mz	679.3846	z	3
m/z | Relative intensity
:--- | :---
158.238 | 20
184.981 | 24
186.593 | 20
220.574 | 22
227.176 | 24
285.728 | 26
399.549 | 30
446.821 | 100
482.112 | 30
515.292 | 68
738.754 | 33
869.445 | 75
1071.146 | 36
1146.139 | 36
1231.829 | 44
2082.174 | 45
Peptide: LLDVLVTLAQTGPAEPSVGR
Chance of being right: 0.60
Annotation:
| m/z | ion |
|---|---|
| 227.176 | b2+ |
| 515.292 | y5+ |
| 869.445 | y9+ |

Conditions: The sample analysed here came from Arabidopsis thaliana. Sample conditions: strain: Col-0; extract: anti-YFP co-immunoprecipitate. Protease for the digest: trypsin. Instrument of acquisition: Q Exactive. Peaks come from MaxQuant's processed lists, in which most multiply charged fragments are given as 1+.